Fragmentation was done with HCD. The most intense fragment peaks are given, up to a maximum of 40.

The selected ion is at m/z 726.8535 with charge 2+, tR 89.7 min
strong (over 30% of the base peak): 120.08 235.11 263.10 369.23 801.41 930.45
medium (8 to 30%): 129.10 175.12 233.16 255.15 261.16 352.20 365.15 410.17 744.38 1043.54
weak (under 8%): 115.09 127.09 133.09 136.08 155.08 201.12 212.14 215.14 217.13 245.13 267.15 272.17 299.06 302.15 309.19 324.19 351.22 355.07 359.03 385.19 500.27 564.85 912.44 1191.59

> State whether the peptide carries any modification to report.
No.

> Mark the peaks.
120.08 -> imm(F); 127.09 -> internal GP-CO; 155.08 -> internal GP; 175.12 -> y1; 217.13 -> internal PF-CO; 233.16 -> internal FL-CO; 235.11 -> a2; 245.13 -> internal PF; 255.15 -> y2-NH3; 261.16 -> internal FL; 263.10 -> b2; 272.17 -> y2; 302.15 -> internal GPF; 351.22 -> y3-H2O; 352.20 -> y3-NH3; 369.23 -> y3; 410.17 -> b3; 500.27 -> y4; 744.38 -> y6; 801.41 -> y7; 912.44 -> y8-H2O; 930.45 -> y8; 1043.54 -> y9

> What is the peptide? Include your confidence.
DFFLEGPFMPPR
ID confidence: 99%
Other contenders: none close

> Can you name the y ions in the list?
y1, y2, y3, y4, y6, y7, y8 and y9.

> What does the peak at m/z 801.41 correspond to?
It is y7 at m/z 801.41: the last 7 residues (GPFMPPR), charge 1+.